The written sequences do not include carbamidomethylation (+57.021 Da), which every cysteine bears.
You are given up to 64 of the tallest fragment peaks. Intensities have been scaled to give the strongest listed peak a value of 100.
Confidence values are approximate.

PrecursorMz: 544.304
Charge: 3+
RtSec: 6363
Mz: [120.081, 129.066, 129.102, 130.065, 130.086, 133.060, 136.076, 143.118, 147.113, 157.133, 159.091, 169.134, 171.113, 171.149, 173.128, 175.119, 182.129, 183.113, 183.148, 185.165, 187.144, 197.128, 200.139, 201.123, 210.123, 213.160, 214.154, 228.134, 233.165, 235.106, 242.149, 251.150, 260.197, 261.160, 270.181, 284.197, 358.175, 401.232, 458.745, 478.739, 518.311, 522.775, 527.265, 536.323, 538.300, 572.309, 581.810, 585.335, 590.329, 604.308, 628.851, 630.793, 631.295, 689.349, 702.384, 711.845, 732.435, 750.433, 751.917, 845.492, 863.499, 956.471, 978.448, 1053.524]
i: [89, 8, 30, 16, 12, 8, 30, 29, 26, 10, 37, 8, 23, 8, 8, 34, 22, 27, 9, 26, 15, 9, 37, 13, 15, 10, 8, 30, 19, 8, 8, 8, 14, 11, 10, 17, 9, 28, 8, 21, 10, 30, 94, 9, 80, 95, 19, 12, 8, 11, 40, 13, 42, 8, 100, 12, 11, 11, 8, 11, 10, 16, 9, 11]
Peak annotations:
- 120.081: imm F
- 175.119: y1+
- 185.165: internal IV-CO
- 200.139: a2+
- 210.123: b2-H2O+
- 213.160: internal IV
- 228.134: b2+
- 233.165: internal FI-CO
- 261.160: internal FI
- 358.175: b3-NH3+
- 401.232: y6++
- 458.745: y7++
- 522.775: y8++
- 538.300: parent-H2O+++
- 572.309: y9++
- 628.851: y10++
- 702.384: y11++
- 751.917: y12++
Candidates:
1) QVFIVQDLEIRDR (probable)
Mods: none
Chemical formula: C72H119N21O22
Protein's organism: Homo sapiens
Residues whose order the peaks leave open: L8-D12

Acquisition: The material is from Homo sapiens. Conditions of this sample: material: glioblastoma cell line cells. Method used for fragmentation: HCD.